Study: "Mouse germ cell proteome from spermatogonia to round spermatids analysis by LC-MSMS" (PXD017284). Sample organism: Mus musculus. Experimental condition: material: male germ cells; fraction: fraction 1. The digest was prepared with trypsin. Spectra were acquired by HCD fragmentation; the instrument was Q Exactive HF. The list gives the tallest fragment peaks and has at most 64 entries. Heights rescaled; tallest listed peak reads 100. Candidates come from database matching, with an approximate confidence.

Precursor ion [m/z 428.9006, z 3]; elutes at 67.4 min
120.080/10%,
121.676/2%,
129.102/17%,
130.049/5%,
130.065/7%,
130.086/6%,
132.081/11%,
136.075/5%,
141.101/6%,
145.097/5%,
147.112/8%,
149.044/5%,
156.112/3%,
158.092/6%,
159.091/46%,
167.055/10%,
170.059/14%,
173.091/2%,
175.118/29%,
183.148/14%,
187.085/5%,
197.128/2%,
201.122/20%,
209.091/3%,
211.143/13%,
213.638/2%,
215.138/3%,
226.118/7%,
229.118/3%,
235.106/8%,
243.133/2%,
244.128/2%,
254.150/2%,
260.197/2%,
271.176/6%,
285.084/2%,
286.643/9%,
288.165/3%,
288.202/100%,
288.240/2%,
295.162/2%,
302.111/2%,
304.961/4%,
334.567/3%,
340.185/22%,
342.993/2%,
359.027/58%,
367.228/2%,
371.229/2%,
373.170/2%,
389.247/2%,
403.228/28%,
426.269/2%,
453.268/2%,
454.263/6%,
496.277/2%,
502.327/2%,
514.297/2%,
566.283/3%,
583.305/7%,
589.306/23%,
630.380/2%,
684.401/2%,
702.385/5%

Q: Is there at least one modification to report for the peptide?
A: Modifications to report: none.

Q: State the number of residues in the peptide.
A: It contains 10 residues.

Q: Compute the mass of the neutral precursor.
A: Mass (neutral) 1283.680 Da, computed as (m/z − 1.00728) × 3.

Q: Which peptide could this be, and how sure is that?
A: DKPLELWDIR
Confidence: 99%

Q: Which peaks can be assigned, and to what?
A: {"y1-NH3": 158.09, "imm(W)": 159.09, "y1": 175.12, "int. PL-CO": 183.15, "int. DI-CO": 201.12, "int. PL": 211.14, "int. LE-CO": 215.14, "b2-H2O": 226.12, "int. DI": 229.12, "int. LE": 243.13, "b2": 244.13, "y2-NH3": 271.18, "y4-NH3++": 286.64, "y2": 288.20, "int. WD": 302.11, "b6-NH3++": 340.19, "y3": 403.23, "a4": 426.27, "int. PLEL": 453.27, "b4": 454.26, "b5-NH3": 566.28, "b5": 583.31, "y4": 589.31, "y5": 702.39}

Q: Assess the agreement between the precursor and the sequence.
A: That is an error of -5.8 ppm, since the calculated m/z is 428.9031.

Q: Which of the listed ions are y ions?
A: y1, y2, y3, y4 and y5.

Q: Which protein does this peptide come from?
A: WD repeat-containing protein 11 (Wdr11, Q8K1X1), residues 588 to 597.

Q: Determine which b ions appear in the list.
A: b2, b4 and b5.